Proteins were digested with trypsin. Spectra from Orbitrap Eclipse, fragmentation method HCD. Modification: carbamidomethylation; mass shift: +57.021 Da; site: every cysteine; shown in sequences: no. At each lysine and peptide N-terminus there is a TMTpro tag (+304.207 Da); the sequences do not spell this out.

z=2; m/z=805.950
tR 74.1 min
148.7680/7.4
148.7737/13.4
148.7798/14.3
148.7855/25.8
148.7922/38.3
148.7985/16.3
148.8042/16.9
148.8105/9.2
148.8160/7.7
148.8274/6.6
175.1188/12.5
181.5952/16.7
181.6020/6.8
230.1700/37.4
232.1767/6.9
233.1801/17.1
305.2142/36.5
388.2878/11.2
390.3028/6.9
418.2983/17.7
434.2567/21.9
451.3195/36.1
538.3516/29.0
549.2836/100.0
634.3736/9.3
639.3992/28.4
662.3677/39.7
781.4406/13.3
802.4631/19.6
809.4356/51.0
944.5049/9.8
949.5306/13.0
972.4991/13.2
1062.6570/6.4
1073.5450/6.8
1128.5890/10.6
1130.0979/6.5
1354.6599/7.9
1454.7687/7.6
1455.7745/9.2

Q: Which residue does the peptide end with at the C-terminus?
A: Lysine, K.

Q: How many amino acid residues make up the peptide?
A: It has 8 residues.

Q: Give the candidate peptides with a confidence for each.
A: EDIFYTSK
Chance of being right: 99%

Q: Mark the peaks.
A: b2 (549.2836) | b4 (809.4356) | b3 (662.3677) | whole tag (305.2142) | y1 (451.3195) | y2 (538.3516) | y3 (639.3992) | b1 (434.2567) | y4 (802.4631) | a4 (781.4406) | b5 (972.4991) | y5 (949.5306) | a5 (944.5049) | a3 (634.3736) | b6 (1073.5450)

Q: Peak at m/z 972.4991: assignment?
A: m/z 972.4991 is identified as b5, representing the first 5 residues (EDIFY), charge 1+.

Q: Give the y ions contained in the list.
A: y1, y2, y3, y4 and y5.

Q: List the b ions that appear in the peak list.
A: b1, b2, b3, b4, b5 and b6.